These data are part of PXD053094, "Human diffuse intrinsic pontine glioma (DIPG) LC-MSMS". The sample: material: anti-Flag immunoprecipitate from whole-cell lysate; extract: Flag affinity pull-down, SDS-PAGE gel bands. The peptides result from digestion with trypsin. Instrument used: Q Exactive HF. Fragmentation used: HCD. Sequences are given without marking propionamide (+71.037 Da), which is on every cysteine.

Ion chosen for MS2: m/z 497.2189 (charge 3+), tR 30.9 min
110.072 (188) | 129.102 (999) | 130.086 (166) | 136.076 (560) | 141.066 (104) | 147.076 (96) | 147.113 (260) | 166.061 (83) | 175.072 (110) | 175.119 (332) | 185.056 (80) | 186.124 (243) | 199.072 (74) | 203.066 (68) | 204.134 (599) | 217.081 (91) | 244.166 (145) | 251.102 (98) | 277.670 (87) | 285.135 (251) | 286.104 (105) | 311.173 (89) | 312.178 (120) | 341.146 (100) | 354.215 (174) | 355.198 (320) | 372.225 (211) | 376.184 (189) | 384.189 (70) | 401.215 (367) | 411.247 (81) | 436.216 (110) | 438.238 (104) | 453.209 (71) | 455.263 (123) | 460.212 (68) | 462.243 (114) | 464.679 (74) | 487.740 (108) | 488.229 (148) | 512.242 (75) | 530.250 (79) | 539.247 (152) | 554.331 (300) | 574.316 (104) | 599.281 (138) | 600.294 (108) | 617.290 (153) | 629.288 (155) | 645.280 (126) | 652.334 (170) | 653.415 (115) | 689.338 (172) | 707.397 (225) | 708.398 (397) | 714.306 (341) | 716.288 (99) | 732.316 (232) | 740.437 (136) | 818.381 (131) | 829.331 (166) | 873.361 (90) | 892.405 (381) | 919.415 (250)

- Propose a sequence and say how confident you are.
  EREVDEDSEPER
How sure: confident, 99%

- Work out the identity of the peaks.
  175.119 [y1]; 401.215 [y3]; 530.250 [y4]; 617.290 [y5]; 732.316 [y6]; 629.288 [b5]; 873.361 [b7]; 384.189 [y3-NH3]; 512.242 [y4-H2O]; 599.281 [y5-H2O]; 714.306 [y6-H2O]

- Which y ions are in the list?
  y1, y3, y4, y5 and y6.

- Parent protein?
  Ubiquitin carboxyl-terminal hydrolase 39 (USP39, Q53GS9), residues 75 to 86.

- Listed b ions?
  b5 and b7.